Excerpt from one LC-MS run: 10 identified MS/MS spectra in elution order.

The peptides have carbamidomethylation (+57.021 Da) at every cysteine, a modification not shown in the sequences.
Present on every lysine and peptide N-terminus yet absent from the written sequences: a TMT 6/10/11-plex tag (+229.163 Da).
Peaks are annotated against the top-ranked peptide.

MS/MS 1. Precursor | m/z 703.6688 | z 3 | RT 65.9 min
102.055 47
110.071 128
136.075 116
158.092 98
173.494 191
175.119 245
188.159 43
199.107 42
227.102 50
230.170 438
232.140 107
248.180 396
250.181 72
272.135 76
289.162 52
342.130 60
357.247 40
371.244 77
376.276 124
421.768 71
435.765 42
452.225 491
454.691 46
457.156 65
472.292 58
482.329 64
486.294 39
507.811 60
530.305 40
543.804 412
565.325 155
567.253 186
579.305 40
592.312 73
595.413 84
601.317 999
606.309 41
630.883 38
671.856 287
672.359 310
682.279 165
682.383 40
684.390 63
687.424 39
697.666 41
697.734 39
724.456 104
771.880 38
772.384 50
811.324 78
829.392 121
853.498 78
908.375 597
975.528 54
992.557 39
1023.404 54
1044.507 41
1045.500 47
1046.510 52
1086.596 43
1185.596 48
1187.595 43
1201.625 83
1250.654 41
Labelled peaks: y1 (175.119), y2 (232.140), y3 (289.162), y4 (452.225), y5 (567.253), y6 (682.279), y7 (811.324), y8 (908.375), y8^2 (454.691), y9 (1023.404), b2^2 (250.181), b4^2 (371.244), b5^2 (435.765), b6^2 (486.294), b7 (1086.596), b7^2 (543.804), b8 (1201.625), b8^2 (601.317), b11^2 (771.880), b12^2 (829.392), y1-NH3 (158.092), y3-NH3 (272.135), b2-NH3 (482.329), b3-NH3 (595.413), b4-NH3 (724.456), b5-NH3 (853.498), b8-H2O^2 (592.312), precursor-H2O^3 (697.666), int PE-CO (199.107), int PE (227.102), int DPE (342.130), int DDPE (457.156), imm(E) (102.055), imm(Y) (136.075), whole tag (230.170), b11^2 isotope (772.384)
Candidate: IRLEETDDPEDDYGGR
Probability correct: 99%

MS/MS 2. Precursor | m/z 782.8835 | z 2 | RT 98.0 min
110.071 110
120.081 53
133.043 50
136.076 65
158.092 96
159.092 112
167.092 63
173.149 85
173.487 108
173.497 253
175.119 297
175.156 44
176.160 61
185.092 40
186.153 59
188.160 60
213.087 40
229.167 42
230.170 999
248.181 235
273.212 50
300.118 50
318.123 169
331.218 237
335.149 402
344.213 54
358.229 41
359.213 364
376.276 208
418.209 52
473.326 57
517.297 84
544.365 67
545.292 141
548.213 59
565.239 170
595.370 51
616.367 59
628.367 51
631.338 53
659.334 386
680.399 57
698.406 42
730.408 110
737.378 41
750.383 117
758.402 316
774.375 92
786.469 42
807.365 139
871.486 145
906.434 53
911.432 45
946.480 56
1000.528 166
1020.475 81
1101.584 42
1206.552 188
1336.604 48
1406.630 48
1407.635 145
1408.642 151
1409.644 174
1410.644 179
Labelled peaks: y1 (175.119), y2 (335.149), y4 (565.239), y6 (807.365), y7 (906.434), y8 (1020.475), y9 (1206.552), b1 (359.213), b2 (545.292), b3 (659.334), b4 (758.402), b5 (871.486), b6 (1000.528), b7 (1101.584), y1-NH3 (158.092), y2-NH3 (318.123), y4-NH3 (548.213), a1 (331.218), a2 (517.297), a3 (631.338), a4 (730.408), precursor-NH3^2 (774.375), imm(C(cam)) (133.043), imm(W) (159.092), whole tag (230.170)
Candidate: EWNVLETECR
Probability correct: 99%

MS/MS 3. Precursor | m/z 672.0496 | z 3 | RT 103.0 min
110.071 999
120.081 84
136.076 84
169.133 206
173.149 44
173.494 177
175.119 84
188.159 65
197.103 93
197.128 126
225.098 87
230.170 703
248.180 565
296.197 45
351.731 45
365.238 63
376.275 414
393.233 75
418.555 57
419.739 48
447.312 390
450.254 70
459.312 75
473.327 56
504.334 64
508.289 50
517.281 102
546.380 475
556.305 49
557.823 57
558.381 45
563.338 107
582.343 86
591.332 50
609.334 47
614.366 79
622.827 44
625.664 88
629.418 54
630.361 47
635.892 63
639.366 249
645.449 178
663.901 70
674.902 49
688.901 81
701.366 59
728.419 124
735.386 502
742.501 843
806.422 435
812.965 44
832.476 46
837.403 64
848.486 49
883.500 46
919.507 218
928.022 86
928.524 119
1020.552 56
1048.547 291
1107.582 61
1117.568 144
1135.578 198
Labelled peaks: y1 (376.275), y2 (447.312), y3 (546.380), y4 (645.449), y5 (742.501), b1 (393.233), b2 (450.254), b3 (563.338), b5 (735.386), b6 (806.422), b7 (919.507), b8 (1048.547), b9 (1135.578), b9-H2O (1117.568), a1 (365.238), a8 (1020.552), a9 (1107.582), int PV-CO (169.133), int SH-CO (197.103), int PV (197.128), int SH (225.098), int PVV (296.197), imm(H) (110.071), imm(Y) (136.076), whole tag (230.170)
Candidate: YGIGDALESHPVVAK
Probability correct: 99%

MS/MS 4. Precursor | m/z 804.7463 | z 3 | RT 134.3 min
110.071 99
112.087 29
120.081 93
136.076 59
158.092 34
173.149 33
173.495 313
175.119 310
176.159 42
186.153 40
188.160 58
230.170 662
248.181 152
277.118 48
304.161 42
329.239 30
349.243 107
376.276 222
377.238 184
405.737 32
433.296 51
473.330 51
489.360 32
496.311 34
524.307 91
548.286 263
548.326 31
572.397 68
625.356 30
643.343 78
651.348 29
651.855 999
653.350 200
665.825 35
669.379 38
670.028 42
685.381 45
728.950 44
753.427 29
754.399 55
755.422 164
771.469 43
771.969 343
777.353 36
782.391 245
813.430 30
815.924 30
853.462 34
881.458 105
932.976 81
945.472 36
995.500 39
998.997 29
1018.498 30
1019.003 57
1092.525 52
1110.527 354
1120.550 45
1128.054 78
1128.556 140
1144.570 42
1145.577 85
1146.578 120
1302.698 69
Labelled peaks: y1 (175.119), y2 (304.161), y4 (548.286), y6 (777.353), y9 (1302.698), y9^2 (651.855), y12^2 (815.924), y15^2 (1018.498), b1 (377.238), b2 (524.307), b3 (653.350), b4 (782.391), b5 (881.458), b6 (995.500), b7 (1110.527), b12^2 (932.976), y1-NH3 (158.092), y9-NH3^2 (643.343), b7-H2O (1092.525), a1 (349.243), a2 (496.311), a3 (625.356), a4 (754.399), a5 (853.462), int FE (277.118), int PAKND (755.422), imm(R-NH3) (112.087), imm(F) (120.081), whole tag (230.170), y15^2 isotope (1019.003)
Candidate: FFEEVNDPAKNDMLER
Probability correct: 99%

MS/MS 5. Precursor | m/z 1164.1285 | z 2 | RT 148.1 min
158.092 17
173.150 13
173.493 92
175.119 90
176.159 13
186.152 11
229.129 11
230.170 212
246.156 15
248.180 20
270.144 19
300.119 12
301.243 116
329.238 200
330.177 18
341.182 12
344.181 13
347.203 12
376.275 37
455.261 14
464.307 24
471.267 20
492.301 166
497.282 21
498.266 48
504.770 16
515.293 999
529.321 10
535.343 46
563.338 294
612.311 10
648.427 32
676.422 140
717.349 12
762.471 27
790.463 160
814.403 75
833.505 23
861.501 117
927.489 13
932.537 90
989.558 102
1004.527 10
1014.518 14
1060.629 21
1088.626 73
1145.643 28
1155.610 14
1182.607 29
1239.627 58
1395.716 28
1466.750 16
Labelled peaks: y1 (175.119), y2 (246.156), y3 (347.203), y5 (515.293), y7 (717.349), y8 (814.403), y9 (927.489), y10 (1014.518), y12 (1182.607), y13 (1239.627), y15 (1395.716), y16 (1466.750), b1 (329.238), b2 (492.301), b3 (563.338), b4 (676.422), b5 (790.463), b6 (861.501), b7 (932.537), b8 (989.558), b9 (1088.626), b10 (1145.643), y1-NH3 (158.092), y2-NH3 (229.129), y3-NH3 (330.177), y5-H2O (497.282), y5-NH3 (498.266), y6-H2O (612.311), a1 (301.243), a2 (464.307), a3 (535.343), a4 (648.427), a5 (762.471), a6 (833.505), a9 (1060.629), precursor-NH3^2 (1155.610), int PAT (270.144), int PSD (300.119), int PATA (341.182), whole tag (230.170)
Candidate: VYAINAAGVGPASLPSDPATAR
Probability correct: 99%

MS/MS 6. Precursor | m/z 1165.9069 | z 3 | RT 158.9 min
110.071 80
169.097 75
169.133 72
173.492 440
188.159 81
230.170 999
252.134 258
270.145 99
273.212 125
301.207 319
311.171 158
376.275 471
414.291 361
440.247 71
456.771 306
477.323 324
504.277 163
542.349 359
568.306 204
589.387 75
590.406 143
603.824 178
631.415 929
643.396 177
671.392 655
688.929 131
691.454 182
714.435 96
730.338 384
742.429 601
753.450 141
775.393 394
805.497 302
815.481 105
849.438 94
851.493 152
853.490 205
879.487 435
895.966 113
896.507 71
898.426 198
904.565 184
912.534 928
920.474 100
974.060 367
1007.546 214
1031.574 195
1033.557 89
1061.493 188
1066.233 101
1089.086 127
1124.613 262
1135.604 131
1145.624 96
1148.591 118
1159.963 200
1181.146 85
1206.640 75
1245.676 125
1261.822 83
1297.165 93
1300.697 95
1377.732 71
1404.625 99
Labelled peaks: y1 (376.275), y3 (589.387), y5 (815.481), y6 (912.534), y6^2 (456.771), y8 (1124.613), b5 (730.338), b7 (898.426), b8 (1061.493), b11 (1404.625), int PAT-H2O (252.134), int PAT (270.145), int PVN (311.171), whole tag (230.170)
Candidate: CGPGEPAYVDEPVNMSAPATVPDPPENVK
Probability correct: 90%
Probable second peptide in the scan: ALQEAHQQALDDLQAEEDKVNTLTK, charge 3, m/z 1165.97; its peaks: b2 (414.291), y2 (477.323), b3 (542.349), y3 (590.406), b4 (671.392), y4 (691.454), b5 (742.429), y5 (805.497), b6 (879.487), y6 (904.565), b7 (1007.546), b8 (1135.604), b9 (1206.640), y7 (1261.822)

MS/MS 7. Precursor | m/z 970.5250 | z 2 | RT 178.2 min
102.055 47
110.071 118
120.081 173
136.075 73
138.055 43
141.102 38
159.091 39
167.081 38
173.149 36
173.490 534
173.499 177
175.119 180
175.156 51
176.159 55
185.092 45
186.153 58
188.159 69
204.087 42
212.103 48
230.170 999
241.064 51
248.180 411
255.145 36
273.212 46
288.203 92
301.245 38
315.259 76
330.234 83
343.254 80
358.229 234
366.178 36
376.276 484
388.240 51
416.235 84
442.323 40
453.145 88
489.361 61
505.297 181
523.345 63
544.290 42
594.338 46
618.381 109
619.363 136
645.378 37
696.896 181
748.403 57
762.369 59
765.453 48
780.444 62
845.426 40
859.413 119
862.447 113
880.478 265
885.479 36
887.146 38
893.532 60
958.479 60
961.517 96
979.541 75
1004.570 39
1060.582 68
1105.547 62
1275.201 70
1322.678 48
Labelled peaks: y1 (376.276), y4 (619.363), y5 (748.403), y6 (862.447), y7 (961.517), y8 (1060.582), y10 (1322.678), b1 (358.229), b2 (505.297), b3 (618.381), b4 (765.453), b5 (880.478), b6 (979.541), y6-NH3 (845.426), a1 (330.234), imm(E) (102.055), imm(F) (120.081), whole tag (230.170)
Candidate: QFIFDVVNEGGEK
Probability correct: 99%

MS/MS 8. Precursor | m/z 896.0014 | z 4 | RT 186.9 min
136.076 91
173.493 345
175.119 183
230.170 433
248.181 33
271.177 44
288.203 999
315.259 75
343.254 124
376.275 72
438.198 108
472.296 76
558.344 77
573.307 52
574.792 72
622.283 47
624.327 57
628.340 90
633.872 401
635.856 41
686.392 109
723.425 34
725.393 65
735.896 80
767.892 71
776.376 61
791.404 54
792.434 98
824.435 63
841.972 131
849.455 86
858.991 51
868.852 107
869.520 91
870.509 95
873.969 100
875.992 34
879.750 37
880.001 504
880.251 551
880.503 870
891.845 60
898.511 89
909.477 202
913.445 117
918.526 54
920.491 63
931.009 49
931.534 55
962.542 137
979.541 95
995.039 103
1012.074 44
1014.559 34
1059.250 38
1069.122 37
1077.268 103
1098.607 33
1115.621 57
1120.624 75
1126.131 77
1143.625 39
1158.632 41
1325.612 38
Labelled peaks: y1 (175.119), y2 (288.203), y5 (628.340), y6 (725.393), y8 (909.477), y9^2 (633.872), y19^3 (868.852), b1 (343.254), b2 (472.296), b9^2 (767.892), b10^2 (824.435), b11^2 (873.969), b23^3 (1098.607), y2-NH3 (271.177), b6-CH4SO (913.445), a1 (315.259), a3 (558.344), precursor-CH4SO^4 (880.001), int PPQD (438.198), int PSPPQD (622.283), whole tag (230.170), precursor-CH4SO^4 isotope (880.251), precursor-CH4SO^4 2nd isotope (880.503)
Candidate: IENM[+15.9949]EDKAELVLQVIDKPSPPQDIR
Probability correct: 99%

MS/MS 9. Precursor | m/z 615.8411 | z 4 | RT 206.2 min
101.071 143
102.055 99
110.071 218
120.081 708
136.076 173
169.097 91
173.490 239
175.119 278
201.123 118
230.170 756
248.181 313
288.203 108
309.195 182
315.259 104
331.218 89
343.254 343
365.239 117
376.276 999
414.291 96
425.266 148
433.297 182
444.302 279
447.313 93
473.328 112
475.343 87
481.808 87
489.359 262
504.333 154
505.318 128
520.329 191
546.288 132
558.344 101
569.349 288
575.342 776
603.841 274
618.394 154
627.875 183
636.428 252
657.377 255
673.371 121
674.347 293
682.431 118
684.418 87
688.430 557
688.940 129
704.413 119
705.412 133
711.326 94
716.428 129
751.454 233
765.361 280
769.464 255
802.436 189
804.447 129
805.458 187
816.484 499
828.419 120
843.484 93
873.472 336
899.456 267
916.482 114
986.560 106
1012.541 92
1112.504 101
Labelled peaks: y1 (376.276), y2 (433.297), y3 (520.329), y4^2 (309.195), y5 (704.413), y6 (805.458), b1 (343.254), b3 (569.349), b4 (682.431), b5 (769.464), b5-H2O (751.454), a1 (315.259), imm(Q) (101.071), imm(E) (102.055), whole tag (230.170)
Candidate: IPEISIQDMTAQVTSPSGK
Probability correct: 99%

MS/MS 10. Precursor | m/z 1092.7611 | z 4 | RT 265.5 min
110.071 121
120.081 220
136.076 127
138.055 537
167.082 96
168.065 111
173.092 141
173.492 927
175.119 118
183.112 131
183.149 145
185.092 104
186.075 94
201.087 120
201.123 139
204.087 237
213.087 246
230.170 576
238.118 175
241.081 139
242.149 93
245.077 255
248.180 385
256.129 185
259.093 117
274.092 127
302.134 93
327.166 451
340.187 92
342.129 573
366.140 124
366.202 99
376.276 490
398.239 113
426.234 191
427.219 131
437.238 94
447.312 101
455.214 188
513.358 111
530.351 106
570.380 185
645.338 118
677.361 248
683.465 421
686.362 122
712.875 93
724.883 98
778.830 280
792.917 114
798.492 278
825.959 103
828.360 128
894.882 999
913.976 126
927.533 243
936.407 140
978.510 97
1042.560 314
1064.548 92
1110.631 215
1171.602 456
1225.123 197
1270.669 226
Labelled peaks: y8 (936.407), y16^2 (894.882), b3 (513.358), b4 (570.380), b5 (683.465), b6 (798.492), b7 (927.533), b8 (1042.560), b9 (1171.602), b10 (1270.669), int PSA-H2O (238.118), int AAV (242.149), int PSA (256.129), int TAE (302.134), int PSAA (327.166), int EIP (340.187), int PDE (342.129), int PSAAV (426.234), int EIPP (437.238), int PDEI (455.214), whole tag (230.170)
Candidate: LGLGIDEDEVTAEEPSAAVPDEIPPLEGDEDASRMEEVD
Probability correct: 90%

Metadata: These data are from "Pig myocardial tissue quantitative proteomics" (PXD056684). Species sampled: Sus scrofa domesticus. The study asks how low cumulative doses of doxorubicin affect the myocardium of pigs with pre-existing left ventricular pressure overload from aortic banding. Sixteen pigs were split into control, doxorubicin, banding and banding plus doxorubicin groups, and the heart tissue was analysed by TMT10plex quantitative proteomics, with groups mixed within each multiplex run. The sample: strain: Large White; material: myocardial tissue. Digestion: trypsin. Measured on Orbitrap Fusion (HCD).